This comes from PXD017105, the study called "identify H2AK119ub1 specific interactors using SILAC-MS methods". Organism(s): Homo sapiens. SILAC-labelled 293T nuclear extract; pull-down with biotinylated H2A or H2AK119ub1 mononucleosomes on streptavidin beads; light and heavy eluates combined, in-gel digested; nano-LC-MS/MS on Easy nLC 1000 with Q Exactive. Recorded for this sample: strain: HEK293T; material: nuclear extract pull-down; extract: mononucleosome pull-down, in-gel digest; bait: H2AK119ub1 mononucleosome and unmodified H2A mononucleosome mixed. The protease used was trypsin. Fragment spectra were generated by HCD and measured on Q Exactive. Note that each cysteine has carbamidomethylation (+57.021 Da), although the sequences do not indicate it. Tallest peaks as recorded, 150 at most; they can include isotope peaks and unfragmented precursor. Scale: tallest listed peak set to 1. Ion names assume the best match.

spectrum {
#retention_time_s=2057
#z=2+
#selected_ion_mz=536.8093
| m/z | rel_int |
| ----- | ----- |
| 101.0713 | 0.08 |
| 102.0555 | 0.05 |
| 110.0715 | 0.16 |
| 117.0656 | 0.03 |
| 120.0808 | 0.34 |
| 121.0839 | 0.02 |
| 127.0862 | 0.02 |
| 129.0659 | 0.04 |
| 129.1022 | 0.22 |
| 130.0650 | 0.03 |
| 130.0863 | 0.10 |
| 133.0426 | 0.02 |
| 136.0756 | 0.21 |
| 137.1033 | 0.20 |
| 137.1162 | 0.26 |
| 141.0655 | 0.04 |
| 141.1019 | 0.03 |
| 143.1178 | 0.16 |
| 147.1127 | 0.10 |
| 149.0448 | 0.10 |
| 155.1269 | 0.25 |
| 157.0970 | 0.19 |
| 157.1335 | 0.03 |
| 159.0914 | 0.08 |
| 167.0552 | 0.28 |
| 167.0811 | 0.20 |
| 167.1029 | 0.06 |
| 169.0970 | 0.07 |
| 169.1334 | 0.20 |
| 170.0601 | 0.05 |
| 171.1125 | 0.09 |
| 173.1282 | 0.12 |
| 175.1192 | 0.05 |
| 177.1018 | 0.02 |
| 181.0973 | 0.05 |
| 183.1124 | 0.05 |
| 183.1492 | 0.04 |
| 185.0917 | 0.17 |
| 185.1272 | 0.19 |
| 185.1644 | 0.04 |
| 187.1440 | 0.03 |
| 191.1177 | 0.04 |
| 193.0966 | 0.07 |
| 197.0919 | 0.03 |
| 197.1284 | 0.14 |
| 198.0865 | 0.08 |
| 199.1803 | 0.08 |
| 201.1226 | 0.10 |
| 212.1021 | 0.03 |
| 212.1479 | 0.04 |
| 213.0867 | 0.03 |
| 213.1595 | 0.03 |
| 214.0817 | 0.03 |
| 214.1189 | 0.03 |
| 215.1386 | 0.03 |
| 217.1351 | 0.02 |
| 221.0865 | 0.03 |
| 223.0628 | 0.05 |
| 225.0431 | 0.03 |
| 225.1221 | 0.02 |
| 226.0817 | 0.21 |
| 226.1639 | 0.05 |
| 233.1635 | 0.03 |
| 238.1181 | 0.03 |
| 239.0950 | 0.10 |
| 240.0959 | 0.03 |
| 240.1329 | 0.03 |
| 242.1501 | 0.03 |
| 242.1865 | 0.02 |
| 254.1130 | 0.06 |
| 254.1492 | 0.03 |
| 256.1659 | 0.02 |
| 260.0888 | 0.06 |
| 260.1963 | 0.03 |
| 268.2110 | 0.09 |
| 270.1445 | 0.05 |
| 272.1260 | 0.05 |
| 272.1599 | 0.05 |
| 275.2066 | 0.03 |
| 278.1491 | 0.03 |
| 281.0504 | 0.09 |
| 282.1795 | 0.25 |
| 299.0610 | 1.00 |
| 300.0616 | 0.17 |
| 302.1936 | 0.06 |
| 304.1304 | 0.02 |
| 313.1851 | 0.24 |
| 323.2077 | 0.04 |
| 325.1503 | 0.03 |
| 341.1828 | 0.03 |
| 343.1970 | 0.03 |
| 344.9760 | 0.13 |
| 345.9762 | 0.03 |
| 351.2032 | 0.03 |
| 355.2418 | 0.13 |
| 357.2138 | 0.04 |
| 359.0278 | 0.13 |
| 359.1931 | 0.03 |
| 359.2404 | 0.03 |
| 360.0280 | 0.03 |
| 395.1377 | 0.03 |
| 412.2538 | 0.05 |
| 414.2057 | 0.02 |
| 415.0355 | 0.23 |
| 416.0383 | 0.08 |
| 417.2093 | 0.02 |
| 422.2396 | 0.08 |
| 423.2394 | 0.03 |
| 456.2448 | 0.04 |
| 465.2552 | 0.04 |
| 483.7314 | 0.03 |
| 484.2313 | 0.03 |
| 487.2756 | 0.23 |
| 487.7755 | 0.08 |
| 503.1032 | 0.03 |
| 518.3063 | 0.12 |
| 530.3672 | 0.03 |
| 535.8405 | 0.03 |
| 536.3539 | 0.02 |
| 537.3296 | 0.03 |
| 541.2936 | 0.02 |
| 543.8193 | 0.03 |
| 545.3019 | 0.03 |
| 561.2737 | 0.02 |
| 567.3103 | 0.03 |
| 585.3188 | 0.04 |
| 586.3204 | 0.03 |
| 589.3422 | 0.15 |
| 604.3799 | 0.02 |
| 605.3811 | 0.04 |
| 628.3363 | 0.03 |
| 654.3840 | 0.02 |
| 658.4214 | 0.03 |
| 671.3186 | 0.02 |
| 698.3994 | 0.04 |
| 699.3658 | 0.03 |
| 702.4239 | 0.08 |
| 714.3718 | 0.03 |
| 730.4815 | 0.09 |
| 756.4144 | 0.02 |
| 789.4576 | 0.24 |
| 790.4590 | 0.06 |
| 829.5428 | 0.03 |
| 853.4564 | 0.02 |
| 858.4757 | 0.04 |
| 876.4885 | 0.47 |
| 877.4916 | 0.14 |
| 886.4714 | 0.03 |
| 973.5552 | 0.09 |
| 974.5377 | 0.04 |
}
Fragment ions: 136.0756 [Imm-Y], 137.1162 [y1-H2O], 155.1269 [y1], 169.1334 [a2], 197.1284 [b2], 254.1130 [PSS-H2O internal], 254.1492 [SLA-H2O internal], 256.1659 [a3], 268.2110 [y2], 272.1260 [PSS internal], 272.1599 [SLA internal], 355.2418 [y3], 359.1931 [SSLA internal], 456.2448 [PSSLA internal], 487.2756 [y9++], 487.7755 [y9++ isotope], 518.3063 [y4], 589.3422 [y5], 702.4239 [y6], 789.4576 [y7], 790.4590 [y7 isotope], 858.4757 [y8-H2O], 876.4885 [y8], 877.4916 [y8 isotope], 973.5552 [y9]
Best match: VPSSLAYSLK[+8.0142] (very strong, 99%)
PTMs: a heavy SILAC label on K10
Chemical formula: C43[13C]6H81N9[15N]2O15
Precursor mass error: -1.4 ppm
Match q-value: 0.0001
Neutral mass: 1071.604 Da
Stretches of unproven order: none